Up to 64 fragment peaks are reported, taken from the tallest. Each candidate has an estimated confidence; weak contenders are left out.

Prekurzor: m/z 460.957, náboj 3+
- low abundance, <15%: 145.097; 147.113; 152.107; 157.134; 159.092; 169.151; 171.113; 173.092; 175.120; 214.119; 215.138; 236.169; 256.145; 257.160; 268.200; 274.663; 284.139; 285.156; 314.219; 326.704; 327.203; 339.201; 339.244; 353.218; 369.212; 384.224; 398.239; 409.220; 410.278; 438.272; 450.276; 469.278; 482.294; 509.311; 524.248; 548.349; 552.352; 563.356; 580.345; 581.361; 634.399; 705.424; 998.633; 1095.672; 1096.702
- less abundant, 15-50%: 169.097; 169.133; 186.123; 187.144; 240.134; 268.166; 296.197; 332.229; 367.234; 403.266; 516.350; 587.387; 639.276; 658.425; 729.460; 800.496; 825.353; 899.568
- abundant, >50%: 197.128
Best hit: LTAPVVAAAAIAK[+57.0215]K
Chance of being right: 0.85
Lower-ranked matches: none of these (prob. 0.15)
Formula: C63H113N17O17
Monoisotopic mass: 1379.8500 Da
Explained intensity: 70%
Bond coverage: 12 of 13
Organism: Cupriavidus metallidurans
Precursor neutral mass: 1379.849 Da
Fragment annotation:
internal TA-CO: 145.097
y1: 147.113
internal AP: 169.097
internal VA: 171.113
internal TA: 173.092
a2: 187.144
b2-H2O: 197.128
internal AAA: 214.119
b2: 215.138
internal AK[+57.0215]: 257.160
b3-H2O: 268.166
internal AAAA: 285.156
internal PVV: 296.197
y2-H2O: 314.219
internal AAAI: 327.203
y2: 332.229
internal APVV: 367.234
internal TAPV: 369.212
y3: 403.266
internal PVVAA: 438.272
b5: 482.294
internal PVVAAA: 509.311
y4: 516.350
y11(2+): 548.349
b6-H2O: 563.356
b6: 581.361
y5: 587.387
y6: 658.425
b8-H2O: 705.424
y7: 729.460
y8: 800.496
y9: 899.568
y10: 998.633

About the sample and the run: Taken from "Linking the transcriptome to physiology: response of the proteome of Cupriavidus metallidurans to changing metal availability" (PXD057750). The sample material stems from Cupriavidus metallidurans CH34. Recorded for this sample: medium: Tris-buffered mineral salt medium with sodium gluconate. The digesting enzyme was trypsin. Fragmentation by HCD; spectra measured on Orbitrap Exploris 480.